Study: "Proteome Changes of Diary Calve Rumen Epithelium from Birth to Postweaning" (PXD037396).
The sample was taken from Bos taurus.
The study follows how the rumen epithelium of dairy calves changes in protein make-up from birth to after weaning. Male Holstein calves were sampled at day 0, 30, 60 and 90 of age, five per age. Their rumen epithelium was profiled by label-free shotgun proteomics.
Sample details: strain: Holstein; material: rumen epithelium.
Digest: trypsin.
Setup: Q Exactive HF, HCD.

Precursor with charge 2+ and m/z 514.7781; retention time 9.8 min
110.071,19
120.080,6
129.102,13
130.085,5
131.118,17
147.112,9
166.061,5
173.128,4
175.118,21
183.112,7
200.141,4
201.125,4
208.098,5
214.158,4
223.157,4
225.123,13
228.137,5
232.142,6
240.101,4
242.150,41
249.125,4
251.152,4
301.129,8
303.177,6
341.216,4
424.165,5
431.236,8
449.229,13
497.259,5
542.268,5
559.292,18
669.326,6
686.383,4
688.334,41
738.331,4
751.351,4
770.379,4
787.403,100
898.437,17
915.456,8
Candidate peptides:
1. LQVEQQQR (0.99)
Modified residues: none
Theoretical neutral mass: 1027.5411 Da
Precursor error: +0.6 ppm
Share of listed intensity explained: 66%
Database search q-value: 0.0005
Protein match: Trichohyalin (TCHH, A0A3Q1LZM5)
Taxon: Bos taurus
Fragment annotation:
787.403: y6
242.150: b2
688.334: y5
175.118: y1
559.292: y4
898.437: y7-NH3
225.123: b2-NH3
449.229: y7-H2O²⁺
915.456: y7
431.236: y3
303.177: y2
542.268: y4-NH3
214.158: a2
770.379: y6-NH3
341.216: b3